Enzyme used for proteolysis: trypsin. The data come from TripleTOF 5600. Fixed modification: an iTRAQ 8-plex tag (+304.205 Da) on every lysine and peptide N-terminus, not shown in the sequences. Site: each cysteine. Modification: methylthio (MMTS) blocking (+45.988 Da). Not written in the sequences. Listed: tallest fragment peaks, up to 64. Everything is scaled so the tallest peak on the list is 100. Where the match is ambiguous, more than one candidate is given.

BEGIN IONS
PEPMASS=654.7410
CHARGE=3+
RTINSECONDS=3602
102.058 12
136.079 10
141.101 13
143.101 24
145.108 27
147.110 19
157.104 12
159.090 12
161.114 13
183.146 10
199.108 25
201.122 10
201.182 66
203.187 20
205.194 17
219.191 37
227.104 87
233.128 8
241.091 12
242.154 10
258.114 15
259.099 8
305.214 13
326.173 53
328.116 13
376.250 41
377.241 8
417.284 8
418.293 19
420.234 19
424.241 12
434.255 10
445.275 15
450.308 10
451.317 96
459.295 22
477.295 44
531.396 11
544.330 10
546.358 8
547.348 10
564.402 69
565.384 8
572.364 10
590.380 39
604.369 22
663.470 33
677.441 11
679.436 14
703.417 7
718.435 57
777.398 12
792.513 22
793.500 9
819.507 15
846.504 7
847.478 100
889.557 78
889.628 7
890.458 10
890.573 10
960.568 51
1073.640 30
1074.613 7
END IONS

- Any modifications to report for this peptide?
  Modifications to report: none.

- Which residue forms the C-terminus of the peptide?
  Lysine (K).

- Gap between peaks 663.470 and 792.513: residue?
  The spacing comes out at 129.043. That corresponds to glutamate (E), residue mass 129.043.

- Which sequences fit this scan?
  ATLQEILPEVLK (prob. 99%)

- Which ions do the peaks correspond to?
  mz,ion
199.11,int. PE-CO
227.10,int. PE
305.21,whole tag
326.17,int. PEV
376.25,b1
451.32,y1
477.30,b2
564.40,y2
572.36,b3-H2O
590.38,b3
663.47,y3
718.44,b4
792.51,y4
847.48,b5
889.56,y5
960.57,b6
1073.64,b7

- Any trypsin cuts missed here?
  Zero.

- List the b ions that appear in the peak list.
  b1, b2, b3, b4, b5, b6 and b7.

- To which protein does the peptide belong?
  Myb-binding protein 1A (MYBBP1A, Q9BQG0), residues 191 to 202.

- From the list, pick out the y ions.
  y1, y2, y3, y4 and y5.